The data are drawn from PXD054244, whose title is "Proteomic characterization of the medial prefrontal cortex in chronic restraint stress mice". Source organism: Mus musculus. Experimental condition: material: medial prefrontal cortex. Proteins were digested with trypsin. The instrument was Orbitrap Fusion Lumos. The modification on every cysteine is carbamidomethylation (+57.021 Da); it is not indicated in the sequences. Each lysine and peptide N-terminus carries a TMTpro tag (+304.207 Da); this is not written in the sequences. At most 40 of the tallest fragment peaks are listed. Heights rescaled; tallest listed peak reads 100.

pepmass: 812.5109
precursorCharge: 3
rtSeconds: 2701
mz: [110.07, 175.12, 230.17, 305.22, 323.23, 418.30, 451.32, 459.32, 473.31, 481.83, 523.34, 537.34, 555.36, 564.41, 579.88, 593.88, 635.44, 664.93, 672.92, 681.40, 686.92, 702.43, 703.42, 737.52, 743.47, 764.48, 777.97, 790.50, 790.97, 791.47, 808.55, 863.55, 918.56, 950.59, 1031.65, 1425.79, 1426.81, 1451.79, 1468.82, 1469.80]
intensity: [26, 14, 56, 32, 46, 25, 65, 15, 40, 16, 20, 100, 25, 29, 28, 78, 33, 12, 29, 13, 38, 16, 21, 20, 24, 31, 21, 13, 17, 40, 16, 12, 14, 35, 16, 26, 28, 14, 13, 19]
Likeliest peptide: KAHQLWLSVEALK
Posterior probability: 0.99
Chemical formula: C95[13C]21H190N22[15N]6O27; Precursor error: +9.3 ppm; Share of listed intensity explained: 55%; Cleavages seen: 12 of 12; Protein: MICOS complex subunit Mic60 (Immt, Q8CAQ8); Protein positions: 564-576; Organism: Mus musculus; Residues the ladder does not order: none
What each peak is: [(110.07, "immonium H"), (305.22, "whole tag"), (451.32, "y1"), (473.31, "b3++"), (537.34, "b4++"), (564.41, "y2"), (593.88, "b5++"), (635.44, "y3"), (672.92, "y9-H2O++"), (686.92, "b6++"), (737.52, "b1"), (743.47, "b7++"), (764.48, "y4"), (777.97, "b8-H2O++"), (808.55, "b2"), (863.55, "y5"), (950.59, "y6")]